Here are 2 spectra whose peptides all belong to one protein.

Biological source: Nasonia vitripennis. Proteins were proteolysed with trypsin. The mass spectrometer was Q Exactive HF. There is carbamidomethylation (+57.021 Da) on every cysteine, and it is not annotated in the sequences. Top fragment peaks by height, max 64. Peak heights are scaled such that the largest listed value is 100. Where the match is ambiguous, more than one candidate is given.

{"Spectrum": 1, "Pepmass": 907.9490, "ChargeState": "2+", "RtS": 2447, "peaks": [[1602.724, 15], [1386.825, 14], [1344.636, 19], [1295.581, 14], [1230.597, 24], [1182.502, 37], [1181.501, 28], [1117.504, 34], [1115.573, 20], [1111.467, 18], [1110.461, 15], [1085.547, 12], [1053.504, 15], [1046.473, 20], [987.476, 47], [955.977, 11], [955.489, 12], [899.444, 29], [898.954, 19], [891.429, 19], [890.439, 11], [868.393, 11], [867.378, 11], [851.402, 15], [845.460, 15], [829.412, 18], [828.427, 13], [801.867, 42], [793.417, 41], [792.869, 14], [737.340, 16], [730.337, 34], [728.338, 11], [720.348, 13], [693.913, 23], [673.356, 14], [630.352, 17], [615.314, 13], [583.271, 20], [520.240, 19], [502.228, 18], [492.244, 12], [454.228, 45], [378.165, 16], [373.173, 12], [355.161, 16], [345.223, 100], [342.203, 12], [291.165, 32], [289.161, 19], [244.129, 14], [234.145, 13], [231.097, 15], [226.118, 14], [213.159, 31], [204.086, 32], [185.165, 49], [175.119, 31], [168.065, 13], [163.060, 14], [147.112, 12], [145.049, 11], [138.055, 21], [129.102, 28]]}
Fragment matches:
- 185.165: a2
- 987.476: y9
- 454.228: y4
- 801.867: y14 2+
- 730.337: y6
- 291.165: y3
- 213.159: b2
- 129.102: y1-H2O
- 1230.597: y11
- 583.271: y5
- 1115.573: y10
- 1344.636: y12
- 829.412: y7
- 737.340: y13 2+
- 851.402: y15 2+
- 1602.724: y14
- 244.129: internal-DK
- 234.145: y2
- 342.203: b3
- 147.112: y1
- 1085.547: b10
- 728.338: y13-H2O 2+
Assignment: LVEENDKSAVFEYGSK
P(correct): 0.90

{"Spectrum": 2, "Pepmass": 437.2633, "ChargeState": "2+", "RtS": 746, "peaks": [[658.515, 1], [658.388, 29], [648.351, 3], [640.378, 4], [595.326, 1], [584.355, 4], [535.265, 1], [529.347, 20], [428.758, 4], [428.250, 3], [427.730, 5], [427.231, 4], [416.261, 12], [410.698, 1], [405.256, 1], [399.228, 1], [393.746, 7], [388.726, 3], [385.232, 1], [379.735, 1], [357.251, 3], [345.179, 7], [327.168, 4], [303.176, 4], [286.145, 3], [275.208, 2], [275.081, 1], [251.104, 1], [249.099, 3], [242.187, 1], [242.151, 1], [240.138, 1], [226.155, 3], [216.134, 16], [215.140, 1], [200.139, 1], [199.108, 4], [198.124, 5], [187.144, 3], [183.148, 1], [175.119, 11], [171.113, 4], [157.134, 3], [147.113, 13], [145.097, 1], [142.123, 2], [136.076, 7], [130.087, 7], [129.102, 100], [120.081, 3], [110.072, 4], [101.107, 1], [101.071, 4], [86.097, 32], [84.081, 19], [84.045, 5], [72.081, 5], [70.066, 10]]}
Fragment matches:
- 86.097: immonium L/I
- 658.388: y5
- 529.347: y4
- 84.081: immonium K-NH3
- 216.134: b2
- 416.261: y3
- 175.119: y1
- 393.746: y6 2+
- 345.179: b3
- 84.045: immonium E-H2O
- 198.124: b2-H2O
- 303.176: y2
- 101.071: immonium Q
- 327.168: b3-H2O
- 199.108: b2-NH3
- 640.378: y5-H2O
- 385.232: y6-NH3 2+
- 101.107: immonium K
Assignment: SKEIIQR
P(correct): 0.99

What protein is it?
VOC domain-containing protein (100120111, A0A7M7GCU7).

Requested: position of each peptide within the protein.
SKEIIQR (93-99), LVEENDKSAVFEYGSK (163-178).

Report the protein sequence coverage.
Covered residues: 23/285 (8%).